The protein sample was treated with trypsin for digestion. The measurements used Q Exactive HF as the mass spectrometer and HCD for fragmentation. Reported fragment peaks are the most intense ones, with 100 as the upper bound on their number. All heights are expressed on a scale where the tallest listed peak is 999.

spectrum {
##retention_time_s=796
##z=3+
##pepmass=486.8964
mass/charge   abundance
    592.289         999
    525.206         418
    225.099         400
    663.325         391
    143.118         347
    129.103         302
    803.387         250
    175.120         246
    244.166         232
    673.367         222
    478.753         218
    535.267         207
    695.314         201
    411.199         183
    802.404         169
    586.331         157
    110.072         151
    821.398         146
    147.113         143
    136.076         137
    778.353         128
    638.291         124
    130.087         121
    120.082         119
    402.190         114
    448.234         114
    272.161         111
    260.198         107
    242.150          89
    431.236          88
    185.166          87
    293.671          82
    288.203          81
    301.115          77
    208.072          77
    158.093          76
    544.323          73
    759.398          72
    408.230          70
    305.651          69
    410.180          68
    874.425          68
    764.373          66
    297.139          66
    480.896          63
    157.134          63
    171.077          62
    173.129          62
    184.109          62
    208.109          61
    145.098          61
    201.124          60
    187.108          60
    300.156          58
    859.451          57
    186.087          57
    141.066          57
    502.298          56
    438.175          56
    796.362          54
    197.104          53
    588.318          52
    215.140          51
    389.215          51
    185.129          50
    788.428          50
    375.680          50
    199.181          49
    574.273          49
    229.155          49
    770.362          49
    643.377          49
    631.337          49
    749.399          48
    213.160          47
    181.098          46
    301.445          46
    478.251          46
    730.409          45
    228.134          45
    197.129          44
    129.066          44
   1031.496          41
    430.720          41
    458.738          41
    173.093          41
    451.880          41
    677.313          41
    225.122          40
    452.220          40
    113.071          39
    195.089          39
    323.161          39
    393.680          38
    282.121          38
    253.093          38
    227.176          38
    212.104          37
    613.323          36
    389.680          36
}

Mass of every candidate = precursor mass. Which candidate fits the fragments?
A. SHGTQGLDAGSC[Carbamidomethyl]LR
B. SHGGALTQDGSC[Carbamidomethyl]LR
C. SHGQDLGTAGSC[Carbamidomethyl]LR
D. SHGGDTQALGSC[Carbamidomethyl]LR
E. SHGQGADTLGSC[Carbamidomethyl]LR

Option C: SHGQDLGTAGSC[Carbamidomethyl]LR.

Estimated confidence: high, 99%
Interpreted peaks: Imm-H = 110.072 | internal-AG = 129.066 | internal-TA-28 = 145.098 | y1-17 = 158.093 | internal-TA = 173.093 | y1 = 175.120 | internal-GQ = 186.087 | internal-HG = 195.089 | a2 = 197.104 | b2 = 225.099 | internal-LGT = 272.161 | b3 = 282.121 | y2 = 288.203 | internal-GQD = 301.115 | y6-18(2+) = 323.161 | b8-18(2+) = 389.680 | y8-18(2+) = 402.190 | b4 = 410.180 | y8(2+) = 411.199 | internal-HGQD = 438.175 | y3 = 448.234 | y9-18(2+) = 458.738 | prec-18(3+) = 480.896 | b5 = 525.206 | y4 = 535.267 | y5-18 = 574.273 | y5 = 592.289 | b6 = 638.291 | y6 = 663.325 | b7 = 695.314 | y7 = 764.373 | b8-18 = 778.353 | b8 = 796.362 | y8-18 = 803.387 | y8 = 821.398 | y10-18 = 1031.496